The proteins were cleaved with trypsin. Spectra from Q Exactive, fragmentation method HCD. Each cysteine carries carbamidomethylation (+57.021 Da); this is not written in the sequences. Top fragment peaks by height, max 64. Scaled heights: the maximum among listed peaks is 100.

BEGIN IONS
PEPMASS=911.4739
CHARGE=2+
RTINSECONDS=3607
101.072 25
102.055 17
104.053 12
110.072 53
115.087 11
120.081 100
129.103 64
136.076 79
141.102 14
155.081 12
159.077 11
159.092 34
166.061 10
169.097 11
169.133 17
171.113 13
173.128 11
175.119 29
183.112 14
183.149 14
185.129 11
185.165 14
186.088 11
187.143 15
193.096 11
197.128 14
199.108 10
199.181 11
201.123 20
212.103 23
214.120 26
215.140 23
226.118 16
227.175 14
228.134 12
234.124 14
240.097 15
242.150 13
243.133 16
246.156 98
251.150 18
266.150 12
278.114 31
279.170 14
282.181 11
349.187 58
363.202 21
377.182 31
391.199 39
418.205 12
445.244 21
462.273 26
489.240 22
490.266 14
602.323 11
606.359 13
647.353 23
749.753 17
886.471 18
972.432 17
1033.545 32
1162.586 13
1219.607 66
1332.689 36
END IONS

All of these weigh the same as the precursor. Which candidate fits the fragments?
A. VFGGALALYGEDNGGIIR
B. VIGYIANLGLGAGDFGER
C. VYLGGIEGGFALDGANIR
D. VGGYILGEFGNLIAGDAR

Chosen: D (VGGYILGEFGNLIAGDAR). A count of matched b and y ions gives 1 for A, 1 for B, 5 for C and 13 for D.

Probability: 99%
Ion assignments: 175.12 (y1+); 246.16 (y2+); 418.21 (y4+); 489.24 (y5+); 602.32 (y6+); 886.47 (y9+); 1033.55 (y10+); 1162.59 (y11+); 1219.61 (y12+); 1332.69 (y13+); 214.12 (b3+); 377.18 (b4+); 490.27 (b5+); 129.10 (a2+); 349.19 (a4+); 462.27 (a5+); 171.11 (int. LG); 185.13 (int. IA); 199.18 (int. IL-CO); 227.18 (int. IL); 228.13 (int. NL); 242.15 (int. IAG); 278.11 (int. GGY); 391.20 (int. GGYI); 102.06 (immonium E); 120.08 (immonium F); 136.08 (immonium Y)